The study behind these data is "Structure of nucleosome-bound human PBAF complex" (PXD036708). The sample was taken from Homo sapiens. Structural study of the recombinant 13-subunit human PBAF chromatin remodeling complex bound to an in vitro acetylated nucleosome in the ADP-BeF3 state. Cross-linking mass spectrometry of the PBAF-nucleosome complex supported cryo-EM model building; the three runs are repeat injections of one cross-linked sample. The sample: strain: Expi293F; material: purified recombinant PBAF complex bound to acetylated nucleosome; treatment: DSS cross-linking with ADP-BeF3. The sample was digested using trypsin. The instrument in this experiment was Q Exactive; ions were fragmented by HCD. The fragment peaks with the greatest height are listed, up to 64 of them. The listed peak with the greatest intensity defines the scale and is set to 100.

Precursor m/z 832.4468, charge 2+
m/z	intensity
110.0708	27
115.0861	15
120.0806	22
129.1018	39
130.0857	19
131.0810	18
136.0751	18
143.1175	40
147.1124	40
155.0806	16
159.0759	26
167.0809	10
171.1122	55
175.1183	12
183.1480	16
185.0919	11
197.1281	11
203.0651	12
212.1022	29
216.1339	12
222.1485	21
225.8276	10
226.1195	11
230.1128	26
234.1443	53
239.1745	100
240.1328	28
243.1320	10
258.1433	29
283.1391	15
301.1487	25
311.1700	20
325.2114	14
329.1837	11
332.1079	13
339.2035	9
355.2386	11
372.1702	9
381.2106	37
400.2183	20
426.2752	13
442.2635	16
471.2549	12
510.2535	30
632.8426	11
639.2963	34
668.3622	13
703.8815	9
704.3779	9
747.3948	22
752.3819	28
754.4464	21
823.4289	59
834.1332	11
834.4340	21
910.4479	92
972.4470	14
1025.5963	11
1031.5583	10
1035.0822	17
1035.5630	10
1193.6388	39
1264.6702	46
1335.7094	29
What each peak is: 110.07 [imm H] | 129.10 [y1-H2O] | 130.09 [y1-NH3] | 131.08 [a2] | 147.11 [y1] | 159.08 [b2] | 240.13 [b3-H2O] | 258.14 [b3] | 283.14 [int(PGQ)] | 311.17 [b4-H2O] | 329.18 [b4] | 400.22 [b5] | 471.25 [b6] | 632.84 [y12++] | 668.36 [y13++] | 703.88 [y14++] | 704.38 [y14++ M+1] | 1193.64 [y11] | 1264.67 [y12] | 1335.71 [y13]
Hits:
1) GTVAAAAGLHPGQC(cam)IIK | probable, 90%
Elemental formula: C72H122N22O21S; Calculated monoisotopic mass: 1662.8876 Da; Error: -5.1 ppm; Explained intensity: 31%; From protein: Phosphatidylinositol 3,4,5-trisphosphate-dependent Rac exchanger 2 protein (PREX2, Q70Z35); Residues: 705-721; Stretches of unproven order: G1-T2, A7-I16